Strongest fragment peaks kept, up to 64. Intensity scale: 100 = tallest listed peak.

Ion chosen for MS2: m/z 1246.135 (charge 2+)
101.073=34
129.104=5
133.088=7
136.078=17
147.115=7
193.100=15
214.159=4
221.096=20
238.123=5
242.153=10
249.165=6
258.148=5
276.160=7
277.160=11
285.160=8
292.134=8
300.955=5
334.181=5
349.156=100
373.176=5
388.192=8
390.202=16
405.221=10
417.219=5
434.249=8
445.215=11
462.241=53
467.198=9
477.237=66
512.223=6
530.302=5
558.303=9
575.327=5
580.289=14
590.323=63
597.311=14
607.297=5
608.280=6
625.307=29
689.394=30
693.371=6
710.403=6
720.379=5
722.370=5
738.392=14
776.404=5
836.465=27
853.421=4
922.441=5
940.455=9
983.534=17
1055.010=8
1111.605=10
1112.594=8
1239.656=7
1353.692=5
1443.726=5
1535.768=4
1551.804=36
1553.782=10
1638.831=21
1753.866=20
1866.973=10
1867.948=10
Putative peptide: GYQLYLDSPTNQQFFVLSNEK (99%)
Mods: none; Chemical formula: C114H167N27O36; Theoretical neutral mass: 2490.2067 Da; Intensity explained: 82%; Bond coverage: 18 of 20; Neutral mass: 2490.255 Da; Order taken from the database: G1-Y2, P9-T10
Assignments:
101.073=34 (imm(Q))
129.104=5 (y1-H2O)
133.088=7 (none)
136.078=17 (imm(Y))
147.115=7 (y1)
193.100=15 (a2)
214.159=4 (int. QL-CO)
221.096=20 (b2)
238.123=5 (none)
242.153=10 (int. QL)
249.165=6 (int. LY-CO)
258.148=5 (y2-H2O)
276.160=7 (y2)
277.160=11 (int. LY)
285.160=8 (none)
292.134=8 (int. YQ)
300.955=5 (none)
334.181=5 (none)
349.156=100 (b3)
373.176=5 (y3-NH3)
388.192=8 (none)
390.202=16 (y3)
405.221=10 (int. YQL)
417.219=5 (none)
434.249=8 (a4)
445.215=11 (b4-NH3)
462.241=53 (b4)
467.198=9 (none)
477.237=66 (y4)
512.223=6 (none)
530.302=5 (none)
558.303=9 (none)
575.327=5 (none)
580.289=14 (none)
590.323=63 (y5)
597.311=14 (a5)
607.297=5 (b5-H2O)
608.280=6 (b5-NH3)
625.307=29 (b5)
689.394=30 (y6)
693.371=6 (none)
710.403=6 (none)
720.379=5 (b6-H2O)
722.370=5 (none)
738.392=14 (b6)
776.404=5 (y13++)
836.465=27 (y7)
853.421=4 (b7)
922.441=5 (b8-H2O)
940.455=9 (b8)
983.534=17 (y8)
1055.010=8 (none)
1111.605=10 (y9)
1112.594=8 (none)
1239.656=7 (y10)
1353.692=5 (y11)
1443.726=5 (none)
1535.768=4 (none)
1551.804=36 (y13)
1553.782=10 (none)
1638.831=21 (y14)
1753.866=20 (y15)
1866.973=10 (none)
1867.948=10 (none)

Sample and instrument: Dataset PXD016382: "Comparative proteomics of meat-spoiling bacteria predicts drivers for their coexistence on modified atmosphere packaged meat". Sample details: material: bacterial cells; medium: meat simulation medium; time: exponential growth phase. The peptides result from digestion with trypsin. Instrument: Q Exactive HF-X; fragmentation: HCD.